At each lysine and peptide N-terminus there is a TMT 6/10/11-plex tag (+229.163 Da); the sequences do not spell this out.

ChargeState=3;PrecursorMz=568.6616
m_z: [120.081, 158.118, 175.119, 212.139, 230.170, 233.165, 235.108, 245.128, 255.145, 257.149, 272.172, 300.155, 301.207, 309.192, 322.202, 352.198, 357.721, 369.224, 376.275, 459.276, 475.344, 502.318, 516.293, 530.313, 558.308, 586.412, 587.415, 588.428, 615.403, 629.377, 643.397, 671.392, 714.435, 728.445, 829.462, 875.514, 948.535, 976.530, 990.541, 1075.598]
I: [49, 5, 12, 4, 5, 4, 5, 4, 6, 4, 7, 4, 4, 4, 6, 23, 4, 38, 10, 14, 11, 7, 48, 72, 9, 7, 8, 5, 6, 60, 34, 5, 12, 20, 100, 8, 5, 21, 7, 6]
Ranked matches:
#1 AGTAIADFVIFPPR - 99%
Mods: only the fixed ones | Molecular formula: C78[13C]4H127N18[15N]O20 | Precursor mass error: +1.2 ppm | Explained intensity: 86% | Cleavages seen: 12 of 13 | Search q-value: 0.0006 | Organism: Drosophila melanogaster | Measured neutral mass: 1702.963 Da | Residues the ladder does not order: G2-T3
Ions assigned: imm F (120.08), y1 (175.12), intact tag (230.17), FP internal (245.13), y2-NH3 (255.15), y2 (272.17), IAD internal (300.16), b1 (301.21), y3-NH3 (352.20), y3 (369.22), b3 (459.28), a4 (502.32), y4 (516.29), b4 (530.31), a5 (615.40), y5 (629.38), b5 (643.40), b6 (714.44), y6 (728.45), b7 (829.46), y7 (875.51), a8 (948.54), b8 (976.53), y8 (990.54), b9 (1075.60)

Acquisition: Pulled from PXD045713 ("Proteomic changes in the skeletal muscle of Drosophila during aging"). The biological source of the sample is Drosophila melanogaster. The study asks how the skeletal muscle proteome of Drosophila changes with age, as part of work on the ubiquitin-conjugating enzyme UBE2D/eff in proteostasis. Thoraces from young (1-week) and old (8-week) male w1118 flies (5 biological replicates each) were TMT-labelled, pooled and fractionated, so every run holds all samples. Sample details: run type: fraction series; strain: w1118; material: thorax (skeletal muscle), male; mixed conditions: age 1 week and 8 weeks; fraction: 7. The protein sample was treated with trypsin for digestion. Tandem mass spectra were obtained on Orbitrap Fusion by means of HCD fragmentation.